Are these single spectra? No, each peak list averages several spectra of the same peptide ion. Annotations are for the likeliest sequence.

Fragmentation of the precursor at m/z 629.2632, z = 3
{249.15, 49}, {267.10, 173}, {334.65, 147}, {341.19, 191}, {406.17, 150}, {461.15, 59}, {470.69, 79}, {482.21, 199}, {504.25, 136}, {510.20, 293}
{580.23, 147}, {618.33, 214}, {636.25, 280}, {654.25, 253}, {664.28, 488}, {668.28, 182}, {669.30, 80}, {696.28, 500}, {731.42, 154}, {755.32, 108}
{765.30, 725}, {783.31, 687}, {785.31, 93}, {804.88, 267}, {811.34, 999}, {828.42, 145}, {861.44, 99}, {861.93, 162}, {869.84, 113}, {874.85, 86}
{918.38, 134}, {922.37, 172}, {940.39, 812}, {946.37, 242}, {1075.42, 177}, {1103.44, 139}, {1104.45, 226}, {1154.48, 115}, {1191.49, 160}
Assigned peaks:
y3+ +HGK: 341.19
y4+ +Y: 504.25
y5+ +C(cam): 664.28
y6+ +F: 811.34
y6++: 406.17
y7+ +E: 940.39
y7++: 470.69
y8+ +Y: 1103.44
y13++: 874.85
b2+ +HE: 267.10
b4+ +GW: 510.20
b5+ +W: 696.28
b6+ +S: 783.31
b7+ +Y: 946.37
b8+ +E: 1075.42
y7-H2O+: 922.37
b6-H2O+: 765.30
a4+: 482.21
a5+: 668.28
a6+: 755.32
a7+: 918.38
internal C(cam)YH: 461.15
Candidates: {"HEGWWSYEFC(cam)YHGK": 0.99}
Modifications: carbamidomethylation on C10; Bonds covered: 10 of 13; Order not shown by the fragments: G3-W4, H12-K14

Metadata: Species of origin: Zea mays. Peptides were fragmented with CID.